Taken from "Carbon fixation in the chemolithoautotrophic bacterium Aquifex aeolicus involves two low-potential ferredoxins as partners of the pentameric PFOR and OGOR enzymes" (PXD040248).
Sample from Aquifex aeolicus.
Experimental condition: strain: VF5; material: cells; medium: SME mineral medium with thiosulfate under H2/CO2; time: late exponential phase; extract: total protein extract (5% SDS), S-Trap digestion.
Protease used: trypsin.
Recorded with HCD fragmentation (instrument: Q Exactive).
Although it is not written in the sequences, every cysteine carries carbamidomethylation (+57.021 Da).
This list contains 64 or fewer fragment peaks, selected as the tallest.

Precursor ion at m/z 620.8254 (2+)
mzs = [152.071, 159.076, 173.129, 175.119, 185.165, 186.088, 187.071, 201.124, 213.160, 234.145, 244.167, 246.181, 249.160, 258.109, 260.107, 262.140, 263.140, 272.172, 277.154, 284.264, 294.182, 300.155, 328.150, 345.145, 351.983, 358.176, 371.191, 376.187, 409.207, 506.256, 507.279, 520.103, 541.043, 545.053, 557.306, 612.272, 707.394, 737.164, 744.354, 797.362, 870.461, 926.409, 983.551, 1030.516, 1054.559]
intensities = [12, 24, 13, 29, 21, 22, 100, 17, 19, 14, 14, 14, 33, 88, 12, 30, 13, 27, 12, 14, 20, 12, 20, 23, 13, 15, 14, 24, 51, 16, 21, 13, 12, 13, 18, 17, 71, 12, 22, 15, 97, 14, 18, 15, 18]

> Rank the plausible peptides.
1) GEALYSISSVSK, 99%

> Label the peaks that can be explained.
m/z 159.076: a2
m/z 173.129: internal-SI-28
m/z 187.071: b2
m/z 201.124: internal-SI
m/z 234.145: y2
m/z 249.160: internal-LY-28
m/z 258.109: b3
m/z 277.154: internal-LY
m/z 371.191: b4
m/z 507.279: y5
m/z 707.394: y7
m/z 870.461: y8
m/z 983.551: y9

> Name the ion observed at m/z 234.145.
m/z: 234.145 | Ion: y2 | Description: the last 2 residues (SK), charge 1+

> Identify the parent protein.
DNA mismatch repair protein MutL (mutL, O67518), residues 96 to 107.

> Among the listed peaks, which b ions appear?
b2, b3 and b4.